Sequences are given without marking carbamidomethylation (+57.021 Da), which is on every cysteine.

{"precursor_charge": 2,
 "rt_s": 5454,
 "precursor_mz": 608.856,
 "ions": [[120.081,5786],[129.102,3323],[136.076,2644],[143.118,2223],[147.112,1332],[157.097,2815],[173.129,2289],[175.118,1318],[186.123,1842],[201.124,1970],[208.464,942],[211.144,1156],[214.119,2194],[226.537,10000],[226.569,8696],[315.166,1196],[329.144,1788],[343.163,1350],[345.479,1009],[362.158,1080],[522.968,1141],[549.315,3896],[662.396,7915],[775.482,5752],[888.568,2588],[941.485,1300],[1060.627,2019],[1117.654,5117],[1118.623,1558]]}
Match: VGGDLLIFINR
Reliability: high, 99%
Molecular formula: C56H93N15O15
Share of listed intensity explained: 55%
Protein's organism: Fervidobacterium changbaicum
Measured neutral mass: 1215.697 Da
Stretches of unproven order: F8-N10
Peak labels:
120.081,imm. F
129.102,a2
157.097,b2
175.118,y1
186.123,a3
214.119,b3
329.144,b4
343.163,internal GGDL
549.315,y4
662.396,y5
775.482,y6
888.568,y7
1060.627,y9
1117.654,y10

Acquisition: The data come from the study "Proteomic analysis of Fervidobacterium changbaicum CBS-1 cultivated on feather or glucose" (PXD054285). The sample material stems from Fervidobacterium changbaicum. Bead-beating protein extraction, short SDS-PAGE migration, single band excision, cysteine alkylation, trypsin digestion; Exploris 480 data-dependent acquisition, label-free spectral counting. The sample: strain: CBS-1; genome: CP026721. Proteolysis was carried out with trypsin. Acquired on Orbitrap Exploris 480.